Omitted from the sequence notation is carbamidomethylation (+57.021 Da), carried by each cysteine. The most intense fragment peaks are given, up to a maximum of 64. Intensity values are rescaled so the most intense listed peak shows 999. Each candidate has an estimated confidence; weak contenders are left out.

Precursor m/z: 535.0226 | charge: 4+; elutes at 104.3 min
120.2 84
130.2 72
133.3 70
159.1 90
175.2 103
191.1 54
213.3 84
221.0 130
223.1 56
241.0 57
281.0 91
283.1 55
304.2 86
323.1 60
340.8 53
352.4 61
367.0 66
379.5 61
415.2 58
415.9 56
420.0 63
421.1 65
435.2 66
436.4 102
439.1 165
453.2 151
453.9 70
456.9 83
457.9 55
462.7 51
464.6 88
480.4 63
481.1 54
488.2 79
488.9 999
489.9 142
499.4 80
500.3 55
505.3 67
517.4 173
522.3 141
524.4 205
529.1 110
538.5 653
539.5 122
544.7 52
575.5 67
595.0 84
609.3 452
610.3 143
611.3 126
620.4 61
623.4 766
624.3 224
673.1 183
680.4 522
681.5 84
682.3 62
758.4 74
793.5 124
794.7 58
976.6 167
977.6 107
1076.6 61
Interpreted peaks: imm. F (120.2) | y1 (175.2) | y2 (304.2) | y6^2+ (340.8) | y3 (435.2) | b7^2+ (453.2) | b4 (480.4) | b8^2+ (488.9) | y4-NH3 (505.3) | y4 (522.3) | b9^2+ (538.5) | b10^2+ (595.0) | y5 (609.3) | y5 isotope (610.3) | b11^2+ (623.4) | b12^2+ (673.1) | y6 (680.4) | y6 isotope (681.5) | b6 (758.4) | y7 (793.5) | y7 isotope (794.7) | b8 (976.6) | b8 isotope (977.6)
Best hit: DRHAMFFAVLGVIASSMER, 99%
Formula: C94H149N27O26S2
Theoretical neutral mass: 2136.0609 Da
Error: +0.2 ppm
Neutral mass: 2136.061 Da
Order taken from the database: D1-A4, M5-F6

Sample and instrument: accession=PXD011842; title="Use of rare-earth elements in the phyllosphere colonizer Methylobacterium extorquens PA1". Species of origin: Methylorubrum extorquens PA1. The study examines how rare-earth elements such as La3+ regulate methanol dehydrogenases and other proteins in the phyllosphere bacterium Methylobacterium extorquens PA1. Proteomes of bacteria recovered from Arabidopsis thaliana leaves (in planta) were compared with those of bacteria grown on plates, and La3+-regulated proteins were identified in defined media. Protein digestion was performed with trypsin. Measured on Orbitrap Fusion (HCD). Fragments were measured at unit resolution, so match them within 0.5 m/z.